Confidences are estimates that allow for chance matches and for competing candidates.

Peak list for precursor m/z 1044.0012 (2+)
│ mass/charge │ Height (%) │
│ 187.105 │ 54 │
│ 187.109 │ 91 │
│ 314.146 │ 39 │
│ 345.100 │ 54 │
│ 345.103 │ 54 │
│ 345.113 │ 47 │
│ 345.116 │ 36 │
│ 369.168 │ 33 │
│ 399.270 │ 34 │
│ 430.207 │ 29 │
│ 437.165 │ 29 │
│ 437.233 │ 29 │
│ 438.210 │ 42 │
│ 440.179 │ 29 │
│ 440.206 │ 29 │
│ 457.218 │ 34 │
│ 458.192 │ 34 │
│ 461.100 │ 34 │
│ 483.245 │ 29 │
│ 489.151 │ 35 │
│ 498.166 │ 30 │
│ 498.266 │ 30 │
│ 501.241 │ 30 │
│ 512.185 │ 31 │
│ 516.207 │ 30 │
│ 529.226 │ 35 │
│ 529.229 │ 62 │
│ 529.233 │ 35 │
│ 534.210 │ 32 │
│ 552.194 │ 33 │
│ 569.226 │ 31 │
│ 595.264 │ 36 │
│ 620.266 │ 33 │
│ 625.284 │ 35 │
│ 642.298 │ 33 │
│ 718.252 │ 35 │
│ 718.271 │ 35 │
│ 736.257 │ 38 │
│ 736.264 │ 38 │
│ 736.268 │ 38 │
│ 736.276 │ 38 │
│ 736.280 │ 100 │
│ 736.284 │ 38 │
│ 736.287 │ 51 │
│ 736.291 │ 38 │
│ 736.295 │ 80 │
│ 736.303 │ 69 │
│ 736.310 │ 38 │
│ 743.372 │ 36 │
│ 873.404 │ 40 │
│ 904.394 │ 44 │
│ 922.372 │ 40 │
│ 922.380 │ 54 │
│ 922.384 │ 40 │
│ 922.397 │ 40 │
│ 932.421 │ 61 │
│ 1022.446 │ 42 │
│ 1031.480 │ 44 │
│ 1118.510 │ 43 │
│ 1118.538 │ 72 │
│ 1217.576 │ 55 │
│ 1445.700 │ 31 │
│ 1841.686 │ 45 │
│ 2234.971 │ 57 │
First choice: DDNIAIIDVPVPSFSDSDPA (fairly confident)
PTMs: none
Formula: C91H139N21O35
Precursor mass error: +6.5 ppm
Cleavages seen: 8 of 19
Protein match: Integral membrane protein 2A (ITM2A, O43736)
Position in protein: 120-139
Measured neutral mass: 2085.988 Da
Order taken from the database: D1-N3, I7-D8, P10-V11, P12-D18, P19-A20
Fragment assignments: y2 (187.109), y9 (922.380), y11 (1118.510), y12 (1217.576), y14 (1445.700), b3 (345.103), b4 (458.192), b5 (529.226), b6 (642.298), y9-H2O (904.394), b4-H2O (440.179), b6-NH3 (625.284), a5 (501.241), int SFSD (437.165)

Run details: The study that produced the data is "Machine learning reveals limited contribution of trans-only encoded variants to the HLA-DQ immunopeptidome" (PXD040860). This sample is of Homo sapiens origin. Conditions of this sample: run type: fraction series; strain: IHW09063; material: HLA-homozygous B lymphoblastoid cells; medium: RPMI with 15% fetal bovine serum and sodium pyruvate; extract: HLA-DQ-bound peptides (SPVL3 antibody affinity eluate); fraction: RP-HPLC fraction 25. Prep note: protease digestion skipped. Which instrument? TripleTOF 5600.